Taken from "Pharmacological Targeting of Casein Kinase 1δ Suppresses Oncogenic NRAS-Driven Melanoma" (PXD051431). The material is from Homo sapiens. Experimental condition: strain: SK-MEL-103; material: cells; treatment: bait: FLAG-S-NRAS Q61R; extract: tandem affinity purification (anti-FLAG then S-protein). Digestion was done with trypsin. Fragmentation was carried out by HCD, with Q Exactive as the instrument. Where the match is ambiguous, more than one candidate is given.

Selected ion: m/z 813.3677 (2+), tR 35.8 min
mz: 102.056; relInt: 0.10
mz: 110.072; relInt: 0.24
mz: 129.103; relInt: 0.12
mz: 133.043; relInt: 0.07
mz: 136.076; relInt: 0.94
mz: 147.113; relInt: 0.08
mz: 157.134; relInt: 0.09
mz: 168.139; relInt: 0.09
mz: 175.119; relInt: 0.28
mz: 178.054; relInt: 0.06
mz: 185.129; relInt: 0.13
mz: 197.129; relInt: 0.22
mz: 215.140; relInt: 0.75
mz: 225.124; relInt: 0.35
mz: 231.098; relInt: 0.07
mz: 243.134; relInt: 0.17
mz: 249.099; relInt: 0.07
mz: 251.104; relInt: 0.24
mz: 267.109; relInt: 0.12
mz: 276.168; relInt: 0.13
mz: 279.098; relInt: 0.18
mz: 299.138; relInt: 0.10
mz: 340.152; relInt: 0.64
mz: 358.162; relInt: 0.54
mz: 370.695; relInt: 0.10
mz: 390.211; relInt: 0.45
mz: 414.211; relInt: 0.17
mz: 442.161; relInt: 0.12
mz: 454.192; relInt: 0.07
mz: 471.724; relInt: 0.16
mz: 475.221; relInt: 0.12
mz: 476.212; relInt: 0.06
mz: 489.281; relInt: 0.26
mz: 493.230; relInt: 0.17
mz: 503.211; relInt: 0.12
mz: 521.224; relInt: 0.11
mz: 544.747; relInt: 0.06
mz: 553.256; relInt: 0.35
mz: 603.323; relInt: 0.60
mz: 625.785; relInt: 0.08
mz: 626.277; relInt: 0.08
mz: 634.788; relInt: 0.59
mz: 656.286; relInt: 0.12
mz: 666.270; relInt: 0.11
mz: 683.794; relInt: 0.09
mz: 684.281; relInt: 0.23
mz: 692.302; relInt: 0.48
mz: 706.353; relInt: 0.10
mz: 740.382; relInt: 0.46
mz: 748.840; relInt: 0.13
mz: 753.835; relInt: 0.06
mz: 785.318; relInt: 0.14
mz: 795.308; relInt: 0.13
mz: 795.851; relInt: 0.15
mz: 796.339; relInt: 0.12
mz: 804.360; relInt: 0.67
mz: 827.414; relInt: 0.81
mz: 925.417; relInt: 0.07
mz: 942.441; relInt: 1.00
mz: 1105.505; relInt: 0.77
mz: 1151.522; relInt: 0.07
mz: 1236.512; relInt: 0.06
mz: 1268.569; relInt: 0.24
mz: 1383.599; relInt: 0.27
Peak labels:
y8	942.44
imm Y	136.08
y7	827.41
y9	1105.51
a2	215.14
precursor-H2O(2+)	804.36
b3-H2O	340.15
y5	603.32
y10(2+)	634.79
b3	358.16
y11(2+)	692.30
y6	740.38
y3	390.21
b2-H2O	225.12
y9(2+)	553.26
y1	175.12
y11	1383.60
y4	489.28
int. DY-CO	251.10
y10	1268.57
imm H	110.07
int. DY	279.10
b2	243.13
a4	493.23
y7(2+)	414.21
y8(2+)	471.72
y2	276.17
y12(2+)	748.84
int. DYY	442.16
b4-H2O	503.21
b4	521.22
a1	102.06
y6(2+)	370.70
y11-NH3(2+)	683.79
y10-H2O(2+)	625.79
y10-NH3(2+)	626.28
y8-NH3	925.42
y9-NH3(2+)	544.75
b10	1236.51
Top candidate: ELDYYDSHNVNTR
Confidence: confident, 99%
Could also be: nothing close
Molecular formula: C69H100N20O26; Calculated mass: 1624.7118 Da; Intensity explained: 83%; Bond coverage: 12 of 12; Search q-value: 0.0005; From protein: Alpha-actinin-4 (ACTN4, O43707); Position in protein: 482-494; Taxon: Homo sapiens; Precursor neutral mass: 1624.721 Da; Peptide ends: one end was not made by the enzyme; Residues the ladder does not order: none